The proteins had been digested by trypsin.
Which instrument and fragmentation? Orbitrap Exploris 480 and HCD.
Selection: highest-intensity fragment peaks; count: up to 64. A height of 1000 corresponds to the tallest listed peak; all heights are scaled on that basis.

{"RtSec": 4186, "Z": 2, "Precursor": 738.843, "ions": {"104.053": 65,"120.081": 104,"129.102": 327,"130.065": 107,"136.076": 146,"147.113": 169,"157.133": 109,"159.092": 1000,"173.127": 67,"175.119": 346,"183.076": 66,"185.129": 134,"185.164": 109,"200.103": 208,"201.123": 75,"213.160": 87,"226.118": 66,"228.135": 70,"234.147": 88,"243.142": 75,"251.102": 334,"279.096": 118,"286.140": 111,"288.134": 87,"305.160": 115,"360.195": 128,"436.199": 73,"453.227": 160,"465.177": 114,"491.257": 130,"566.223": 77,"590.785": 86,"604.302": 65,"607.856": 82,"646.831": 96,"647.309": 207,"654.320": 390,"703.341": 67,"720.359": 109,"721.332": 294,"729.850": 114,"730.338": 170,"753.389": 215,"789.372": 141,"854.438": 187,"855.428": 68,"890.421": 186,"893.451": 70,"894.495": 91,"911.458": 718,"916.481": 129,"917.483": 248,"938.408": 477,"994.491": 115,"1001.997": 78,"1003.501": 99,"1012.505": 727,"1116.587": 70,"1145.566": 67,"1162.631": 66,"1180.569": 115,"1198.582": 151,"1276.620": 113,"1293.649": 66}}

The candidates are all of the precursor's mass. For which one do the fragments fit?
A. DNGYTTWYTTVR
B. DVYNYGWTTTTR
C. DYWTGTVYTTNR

C fits best. Matched b and y ion counts: 1 for A, 1 for B and 11 for C.

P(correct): 0.99
Explained peaks:
mz,ion
136.076,immonium Y
159.092,immonium W
173.127,internal-TV-CO
175.119,y1
201.123,internal-TV
251.102,a2
279.096,b2
288.134,internal-WT
465.177,b3
491.257,y4
566.223,b4
590.785,y10-H2O^2+
654.320,y5
753.389,y6
854.438,y7
893.451,y8-H2O
911.458,y8
994.491,y9-H2O
1012.505,y9
1180.569,y10-H2O
1198.582,y10